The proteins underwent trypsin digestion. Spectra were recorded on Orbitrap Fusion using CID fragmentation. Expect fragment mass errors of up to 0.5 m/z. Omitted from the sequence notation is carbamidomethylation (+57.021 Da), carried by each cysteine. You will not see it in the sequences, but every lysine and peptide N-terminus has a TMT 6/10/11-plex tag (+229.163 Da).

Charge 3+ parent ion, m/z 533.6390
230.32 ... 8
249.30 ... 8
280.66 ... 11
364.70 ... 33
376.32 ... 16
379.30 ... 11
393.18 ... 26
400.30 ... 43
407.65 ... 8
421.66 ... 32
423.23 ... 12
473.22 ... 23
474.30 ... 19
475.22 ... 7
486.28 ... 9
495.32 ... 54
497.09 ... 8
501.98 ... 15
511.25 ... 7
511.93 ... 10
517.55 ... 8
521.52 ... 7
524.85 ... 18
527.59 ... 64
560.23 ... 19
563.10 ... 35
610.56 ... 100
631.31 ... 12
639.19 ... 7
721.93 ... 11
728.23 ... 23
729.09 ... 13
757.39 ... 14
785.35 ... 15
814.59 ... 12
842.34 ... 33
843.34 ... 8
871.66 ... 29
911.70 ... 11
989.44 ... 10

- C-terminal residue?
  Arginine (R)

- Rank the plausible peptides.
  {"AVPIFGGPAHTFR": 0.99}

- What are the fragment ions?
  y3 = 423.23, y4 = 560.23, y4²⁺ = 280.66, y5 = 631.31, y6 = 728.23, y6²⁺ = 364.70, y7 = 785.35, y7²⁺ = 393.18, y8 = 842.34, y8²⁺ = 421.66, y9 = 989.44, y9²⁺ = 495.32, b2 = 400.30, b3²⁺ = 249.30, b4 = 610.56, b5 = 757.39, b6 = 814.59, b6²⁺ = 407.65, b7 = 871.66, b11²⁺ = 639.19, y9-H2O²⁺ = 486.28, b9-H2O²⁺ = 511.25, precursor-H2O³⁺ = 527.59, y6 M+1 = 729.09, y8 M+1 = 843.34

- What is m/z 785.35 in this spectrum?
  The identity of the m/z 785.35 peak is y7: the last 7 residues (GPAHTFR), charge 1+.

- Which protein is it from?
  TBC1 domain family member 24 (PAPYR_4055, A0ABQ8UQJ2), residues 54 to 66.

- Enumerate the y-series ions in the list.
  y3, y4, y5, y6, y7, y8 and y9.

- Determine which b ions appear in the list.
  b2, b3, b4, b5, b6, b7 and b11.